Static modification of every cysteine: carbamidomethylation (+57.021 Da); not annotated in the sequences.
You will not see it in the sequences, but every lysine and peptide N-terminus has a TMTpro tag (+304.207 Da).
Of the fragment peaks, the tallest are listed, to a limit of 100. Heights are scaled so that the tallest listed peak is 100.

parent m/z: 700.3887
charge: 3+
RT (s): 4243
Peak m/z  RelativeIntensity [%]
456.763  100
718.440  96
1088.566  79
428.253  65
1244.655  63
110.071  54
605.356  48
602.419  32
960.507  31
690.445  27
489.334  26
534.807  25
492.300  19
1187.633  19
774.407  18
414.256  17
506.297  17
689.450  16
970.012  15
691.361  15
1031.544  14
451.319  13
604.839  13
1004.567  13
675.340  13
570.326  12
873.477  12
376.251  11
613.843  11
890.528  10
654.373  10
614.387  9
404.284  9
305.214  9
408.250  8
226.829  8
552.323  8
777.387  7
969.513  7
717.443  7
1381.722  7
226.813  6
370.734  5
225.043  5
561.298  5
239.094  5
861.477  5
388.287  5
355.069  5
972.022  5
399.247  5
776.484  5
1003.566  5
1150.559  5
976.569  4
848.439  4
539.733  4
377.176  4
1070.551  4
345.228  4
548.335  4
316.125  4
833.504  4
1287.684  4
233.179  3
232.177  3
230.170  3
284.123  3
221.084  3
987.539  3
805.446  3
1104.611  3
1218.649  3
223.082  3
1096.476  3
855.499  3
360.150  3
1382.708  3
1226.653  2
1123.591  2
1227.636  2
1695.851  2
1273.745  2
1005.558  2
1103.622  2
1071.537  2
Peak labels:
377.176 → y3
561.298 → y5
675.340 → y6
774.407 → y7
873.477 → y8
960.507 → y9
1031.544 → y10
1088.566 → y11
1187.633 → y12
1244.655 → y13
1381.722 → y14
691.361 → y14++
848.439 → y18++
404.284 → b1
548.335 → b3
605.356 → b4
718.440 → b5
855.499 → b6
428.253 → b6++
456.763 → b7++
506.297 → b8++
534.807 → b9++
570.326 → b10++
613.843 → b11++
805.446 → b15++
360.150 → y3-NH3
1070.551 → y11-H2O
1071.537 → y11-NH3
1226.653 → y13-H2O
1227.636 → y13-NH3
604.839 → b11-H2O++
654.373 → b12-H2O++
690.445 → a5
110.071 → Imm-H
305.214 → cleaved tag
Potential peptides: {"VSGGLHGVGASVVNALSDR": "99%"}
Calculated monoisotopic mass: 2098.1456 Da | Share of listed intensity explained: 69% | Source protein: DNA gyrase subunit B (gyrB, Q6MRR8) | Location: 114-132 | Species: Bdellovibrio bacteriovorus | Measured neutral mass: 2098.144 Da

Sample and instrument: Source species: Bdellovibrio bacteriovorus HD100. Experimental condition: strain: HD100 and K-12 MG1655; material: cell pellet; genotype: wild type; medium: Ca/HEPES buffer. The protein sample was treated with trypsin for digestion. Mass spectrometer used: Orbitrap Fusion Lumos.